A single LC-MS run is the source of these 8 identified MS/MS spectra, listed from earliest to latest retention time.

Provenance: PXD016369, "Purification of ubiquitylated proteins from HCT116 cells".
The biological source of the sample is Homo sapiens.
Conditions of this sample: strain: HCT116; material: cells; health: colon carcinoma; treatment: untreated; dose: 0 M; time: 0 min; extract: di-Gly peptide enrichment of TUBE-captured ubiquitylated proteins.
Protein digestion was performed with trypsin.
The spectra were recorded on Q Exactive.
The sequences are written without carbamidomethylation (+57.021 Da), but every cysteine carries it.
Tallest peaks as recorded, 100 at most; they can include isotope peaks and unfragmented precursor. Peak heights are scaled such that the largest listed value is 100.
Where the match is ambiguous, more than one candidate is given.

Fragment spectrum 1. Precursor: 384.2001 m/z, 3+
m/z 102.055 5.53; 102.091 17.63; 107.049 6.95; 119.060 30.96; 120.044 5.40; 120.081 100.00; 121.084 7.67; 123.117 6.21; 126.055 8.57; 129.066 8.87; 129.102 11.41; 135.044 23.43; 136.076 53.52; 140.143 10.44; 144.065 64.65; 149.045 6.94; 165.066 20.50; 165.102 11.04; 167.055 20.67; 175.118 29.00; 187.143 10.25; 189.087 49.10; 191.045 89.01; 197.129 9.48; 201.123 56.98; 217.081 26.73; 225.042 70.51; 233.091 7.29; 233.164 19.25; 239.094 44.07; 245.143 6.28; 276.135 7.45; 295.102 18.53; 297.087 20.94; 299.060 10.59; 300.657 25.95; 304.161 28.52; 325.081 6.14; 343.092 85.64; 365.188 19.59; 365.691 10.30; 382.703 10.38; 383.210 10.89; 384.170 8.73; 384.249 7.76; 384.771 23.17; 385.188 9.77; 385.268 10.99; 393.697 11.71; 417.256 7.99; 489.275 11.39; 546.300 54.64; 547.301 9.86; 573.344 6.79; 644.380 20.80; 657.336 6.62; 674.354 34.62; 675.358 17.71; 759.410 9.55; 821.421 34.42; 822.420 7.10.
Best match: DTIFQK(gg)ER (prob. 0.99)
Precursor mass error: +0.6 ppm; Explained intensity: 30%; Bonds covered: 6 of 7
Interpreted peaks: 175.118 [y(1)]; 304.161 [y(2)]; 546.300 [y(3)]; 674.354 [y(4)]; 821.421 [y(5)]; 217.081 [b(2)]; 657.336 [y(4)-NH3]; 189.087 [a(2)]; 102.055 [Imm-E]; 120.081 [Imm-F]; 121.084 [Imm-F iso1]; 547.301 [y(3) iso1]; 675.358 [y(4) iso1]; 822.420 [y(5) iso1]

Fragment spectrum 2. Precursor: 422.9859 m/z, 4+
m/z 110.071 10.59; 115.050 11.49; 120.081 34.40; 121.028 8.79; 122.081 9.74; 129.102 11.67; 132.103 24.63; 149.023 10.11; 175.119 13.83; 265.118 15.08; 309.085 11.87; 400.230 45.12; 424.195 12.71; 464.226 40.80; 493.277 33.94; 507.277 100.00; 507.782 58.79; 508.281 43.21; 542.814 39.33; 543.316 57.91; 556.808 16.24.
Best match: RKREELSNVLAAM(ox)R (prob. 0.90)
Precursor mass error: -0.4 ppm; Explained intensity: 52%; Bonds covered: 4 of 13
Interpreted peaks: 175.119 [y(1)]; 464.226 [y(4)]; 507.277 [b(8)^2]; 556.808 [b(9)^2]; 400.230 [y(4)-CH4SO]; 507.782 [b(8)^2 iso1]; 508.281 [b(8)^2 iso2]

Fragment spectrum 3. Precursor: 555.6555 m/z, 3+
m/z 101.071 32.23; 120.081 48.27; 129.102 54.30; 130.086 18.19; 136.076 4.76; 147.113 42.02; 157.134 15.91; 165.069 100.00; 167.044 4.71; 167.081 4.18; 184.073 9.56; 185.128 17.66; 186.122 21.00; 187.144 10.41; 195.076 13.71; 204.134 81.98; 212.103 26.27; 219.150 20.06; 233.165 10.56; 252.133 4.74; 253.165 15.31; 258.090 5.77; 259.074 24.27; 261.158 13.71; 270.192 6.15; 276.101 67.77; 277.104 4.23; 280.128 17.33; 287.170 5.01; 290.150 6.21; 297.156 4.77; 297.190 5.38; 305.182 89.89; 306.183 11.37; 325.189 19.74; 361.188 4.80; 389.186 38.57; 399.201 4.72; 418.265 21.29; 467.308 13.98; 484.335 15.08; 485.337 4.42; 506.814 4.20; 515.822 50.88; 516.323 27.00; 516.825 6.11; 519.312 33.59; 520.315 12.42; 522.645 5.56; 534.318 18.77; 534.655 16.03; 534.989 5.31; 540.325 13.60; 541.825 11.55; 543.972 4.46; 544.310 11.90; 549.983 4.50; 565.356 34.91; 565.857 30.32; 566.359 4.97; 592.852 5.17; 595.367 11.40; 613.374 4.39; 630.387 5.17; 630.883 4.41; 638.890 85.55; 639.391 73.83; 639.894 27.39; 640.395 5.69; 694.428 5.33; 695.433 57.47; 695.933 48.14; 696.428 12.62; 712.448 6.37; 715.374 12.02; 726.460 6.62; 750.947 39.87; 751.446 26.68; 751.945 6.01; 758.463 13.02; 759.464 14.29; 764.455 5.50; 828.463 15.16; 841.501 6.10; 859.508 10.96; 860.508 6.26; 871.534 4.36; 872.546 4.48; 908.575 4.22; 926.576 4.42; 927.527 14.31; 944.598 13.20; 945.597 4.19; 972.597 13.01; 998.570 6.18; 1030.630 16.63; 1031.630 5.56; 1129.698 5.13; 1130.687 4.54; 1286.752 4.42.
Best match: LRGGM(ox)QIFVKTLTGK (prob. 0.90)
Precursor mass error: +0.2 ppm; Explained intensity: 31%; Bonds covered: 6 of 14
Interpreted peaks: 147.113 [y(1)]; 204.134 [y(2)]; 305.182 [y(3)]; 418.265 [y(4)]; 519.312 [y(5)]; 270.192 [b(2)]; 129.102 [y(1)-H2O]; 130.086 [y(1)-NH3]; 186.122 [y(2)-H2O]; 287.170 [y(3)-H2O]; 630.387 [y(6)-NH3]; 253.165 [b(2)-NH3]; 534.318 [precursor-CH4SO^3]; 549.983 [precursor-NH3^3]; 389.186 [int(M(ox)QI)]; 101.071 [Imm-Q]; 120.081 [Imm-F]; 306.183 [y(3) iso1]; 520.315 [y(5) iso1]; 534.655 [precursor-CH4SO^3 iso1]; 534.989 [precursor-CH4SO^3 iso2]

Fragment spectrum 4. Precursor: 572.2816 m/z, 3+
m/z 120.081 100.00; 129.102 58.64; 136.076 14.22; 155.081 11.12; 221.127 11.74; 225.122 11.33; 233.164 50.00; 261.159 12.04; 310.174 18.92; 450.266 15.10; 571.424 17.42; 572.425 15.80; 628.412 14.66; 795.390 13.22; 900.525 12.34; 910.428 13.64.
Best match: LFTSDLQDK(gg)NEYK (prob. 0.90)
Precursor mass error: +1.2 ppm; Explained intensity: 72%; Bonds covered: 4 of 12
Interpreted peaks: 310.174 [y(2)]; 795.390 [y(5)]; 910.428 [y(6)]; 261.159 [b(2)]; 129.102 [y(1)-H2O]; 233.164 [a(2)]; 120.081 [Imm-F]; 136.076 [Imm-Y]

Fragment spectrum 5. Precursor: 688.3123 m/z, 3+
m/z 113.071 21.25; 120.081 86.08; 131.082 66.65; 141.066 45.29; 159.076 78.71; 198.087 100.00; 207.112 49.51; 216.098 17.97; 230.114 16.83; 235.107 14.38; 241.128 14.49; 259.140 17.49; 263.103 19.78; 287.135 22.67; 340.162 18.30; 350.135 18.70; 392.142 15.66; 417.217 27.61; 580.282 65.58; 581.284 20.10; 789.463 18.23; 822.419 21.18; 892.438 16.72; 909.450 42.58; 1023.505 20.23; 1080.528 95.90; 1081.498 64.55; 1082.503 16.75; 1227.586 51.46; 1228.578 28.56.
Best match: GTGAASFDEFGNSK(gg)YQNR (prob. 0.99)
Precursor mass error: +0.5 ppm; Explained intensity: 85%; Bonds covered: 10 of 17
Interpreted peaks: 417.217 [y(3)]; 580.282 [y(4)]; 822.419 [y(5)]; 909.450 [y(6)]; 1023.505 [y(7)]; 1080.528 [y(8)]; 1227.586 [y(9)]; 159.076 [b(2)]; 216.098 [b(3)]; 287.135 [b(4)]; 892.438 [y(6)-NH3]; 141.066 [b(2)-H2O]; 198.087 [b(3)-H2O]; 340.162 [b(5)-H2O]; 131.082 [a(2)]; 259.140 [a(4)]; 207.112 [int(SF-CO)]; 230.114 [int(TGA)]; 235.107 [int(SF)]; 263.103 [int(FD)]; 350.135 [int(SFD)]; 392.142 [int(FDE)]; 120.081 [Imm-F]; 581.284 [y(4) iso1]

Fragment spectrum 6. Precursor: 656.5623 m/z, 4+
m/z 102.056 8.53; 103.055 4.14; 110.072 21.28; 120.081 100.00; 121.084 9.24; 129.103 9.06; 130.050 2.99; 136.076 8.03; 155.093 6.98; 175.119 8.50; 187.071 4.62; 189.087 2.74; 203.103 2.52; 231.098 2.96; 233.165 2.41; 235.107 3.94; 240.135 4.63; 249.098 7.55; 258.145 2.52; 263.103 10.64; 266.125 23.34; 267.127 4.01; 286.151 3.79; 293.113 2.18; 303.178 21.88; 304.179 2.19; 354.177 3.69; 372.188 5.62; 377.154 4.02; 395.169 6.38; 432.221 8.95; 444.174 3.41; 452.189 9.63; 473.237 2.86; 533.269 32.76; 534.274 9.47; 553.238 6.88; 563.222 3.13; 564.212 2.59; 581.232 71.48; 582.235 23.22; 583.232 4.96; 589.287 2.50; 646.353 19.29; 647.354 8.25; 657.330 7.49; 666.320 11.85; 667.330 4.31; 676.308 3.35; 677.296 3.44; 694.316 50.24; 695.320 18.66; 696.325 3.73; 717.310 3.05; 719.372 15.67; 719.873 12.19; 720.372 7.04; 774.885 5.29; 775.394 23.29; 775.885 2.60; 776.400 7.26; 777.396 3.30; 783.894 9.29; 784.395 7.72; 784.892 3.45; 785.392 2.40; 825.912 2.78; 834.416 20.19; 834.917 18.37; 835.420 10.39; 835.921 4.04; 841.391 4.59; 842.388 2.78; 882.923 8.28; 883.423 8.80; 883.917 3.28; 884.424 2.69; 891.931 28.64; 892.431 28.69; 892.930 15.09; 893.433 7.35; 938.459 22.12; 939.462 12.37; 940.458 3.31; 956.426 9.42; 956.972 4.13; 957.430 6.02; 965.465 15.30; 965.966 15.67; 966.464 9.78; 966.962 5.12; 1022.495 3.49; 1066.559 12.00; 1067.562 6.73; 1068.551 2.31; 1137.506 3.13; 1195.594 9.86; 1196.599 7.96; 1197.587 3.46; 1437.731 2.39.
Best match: HQEGEIFDTEK(gg)EKYEITEQR (prob. 0.99)
Precursor mass error: +0.1 ppm; Explained intensity: 91%; Bonds covered: 18 of 19
Interpreted peaks: 175.119 [y(1)]; 303.178 [y(2)]; 432.221 [y(3)]; 533.269 [y(4)]; 646.353 [y(5)]; 775.394 [y(6)]; 938.459 [y(7)]; 1066.559 [y(8)]; 1195.594 [y(9)]; 1437.731 [y(10)]; 719.372 [y(10)^2]; 783.894 [y(11)^2]; 834.416 [y(12)^2]; 891.931 [y(13)^2]; 965.465 [y(14)^2]; 266.125 [b(2)]; 395.169 [b(3)]; 452.189 [b(4)]; 581.232 [b(5)]; 694.316 [b(6)]; 841.391 [b(7)]; 286.151 [y(2)-NH3]; 774.885 [y(11)-H2O^2]; 882.923 [y(13)-H2O^2]; 249.098 [b(2)-NH3]; 377.154 [b(3)-H2O]; 563.222 [b(5)-H2O]; 676.308 [b(6)-H2O]; 677.296 [b(6)-NH3]; 553.238 [a(5)]; 666.320 [a(6)]; 187.071 [int(EG)]; 203.103 [int(TE-CO)]; 231.098 [int(TE)]; 235.107 [int(FD-CO)]; 240.135 [int(EK-H2O)]; 258.145 [int(EK)]; 263.103 [int(FD)]; 293.113 [int(YE)]; 354.177 [int(EK(gg)-H2O)]; 372.188 [int(EK(gg))]; 444.174 [int(QEGE)]; 473.237 [int(TEK(gg))]; 102.056 [Imm-E]; 110.072 [Imm-H]; 120.081 [Imm-F]; 136.076 [Imm-Y]; 121.084 [Imm-F iso1]; 267.127 [b(2) iso1]; 304.179 [y(2) iso1]; 534.274 [y(4) iso1]; 582.235 [b(5) iso1]; 647.354 [y(5) iso1]; 695.320 [b(6) iso1]; 696.325 [b(6) iso2]; 719.873 [y(10)^2 iso1]; 720.372 [y(10)^2 iso2]; 776.400 [y(6) iso1]; 777.396 [y(6) iso2]; 784.395 [y(11)^2 iso1]; 784.892 [y(11)^2 iso2]; 785.392 [y(11)^2 iso3]; 834.917 [y(12)^2 iso1]; 835.420 [y(12)^2 iso2]; 835.921 [y(12)^2 iso3]; 842.388 [b(7) iso1]; 883.423 [y(13)-H2O^2 iso1]; 883.917 [y(13)-H2O^2 iso2]; 884.424 [y(13)-H2O^2 iso3]; 892.431 [y(13)^2 iso1]; 892.930 [y(13)^2 iso2]; 893.433 [y(13)^2 iso3]; 939.462 [y(7) iso1]; 940.458 [y(7) iso2]; 965.966 [y(14)^2 iso1]; 966.464 [y(14)^2 iso2]; 966.962 [y(14)^2 iso3]; 1067.562 [y(8) iso1]; 1196.599 [y(9) iso1]

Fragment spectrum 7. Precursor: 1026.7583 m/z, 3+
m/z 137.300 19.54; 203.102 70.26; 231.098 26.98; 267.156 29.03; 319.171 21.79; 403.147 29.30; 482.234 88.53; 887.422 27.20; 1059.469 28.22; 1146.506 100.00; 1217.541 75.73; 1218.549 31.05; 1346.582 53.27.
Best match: TEGDEEAEEEQEENLEASGDYK(gg)YSGR (prob. 0.90)
Precursor mass error: +1.2 ppm; Explained intensity: 92%; Bonds covered: 9 of 25
Interpreted peaks: 319.171 [y(3)]; 482.234 [y(4)]; 887.422 [y(6)]; 1059.469 [y(8)]; 1146.506 [y(9)]; 1217.541 [y(10)]; 1346.582 [y(11)]; 231.098 [b(2)]; 403.147 [b(4)]; 203.102 [a(2)]; 1218.549 [y(10) iso1]

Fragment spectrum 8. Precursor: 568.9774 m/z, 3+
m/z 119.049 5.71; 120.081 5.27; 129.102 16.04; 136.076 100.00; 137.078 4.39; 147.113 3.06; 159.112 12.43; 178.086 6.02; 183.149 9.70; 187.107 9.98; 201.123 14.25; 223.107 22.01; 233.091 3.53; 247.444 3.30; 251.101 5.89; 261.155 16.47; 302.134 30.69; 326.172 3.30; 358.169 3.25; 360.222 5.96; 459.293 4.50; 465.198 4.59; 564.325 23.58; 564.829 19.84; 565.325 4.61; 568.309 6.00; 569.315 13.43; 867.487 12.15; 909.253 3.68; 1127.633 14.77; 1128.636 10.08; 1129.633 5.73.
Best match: YSVDIPLDK(gg)TVVNK (prob. 0.99)
Precursor mass error: +0.6 ppm; Explained intensity: 84%; Bonds covered: 7 of 13
Interpreted peaks: 147.113 [y(1)]; 261.155 [y(2)]; 360.222 [y(3)]; 459.293 [y(4)]; 1127.633 [y(9)]; 564.325 [y(9)^2]; 251.101 [b(2)]; 465.198 [b(4)]; 129.102 [y(1)-H2O]; 233.091 [b(2)-H2O]; 223.107 [a(2)]; 159.112 [int(SV-CO)]; 187.107 [int(SV)]; 201.123 [int(TV)]; 302.134 [int(SVD)]; 326.172 [int(DIP)]; 358.169 [int(DK(gg))]; 568.309 [int(PLDK(gg))]; 136.076 [Imm-Y]; 137.078 [Imm-Y iso1]; 564.829 [y(9)^2 iso1]; 1128.636 [y(9) iso1]; 1129.633 [y(9) iso2]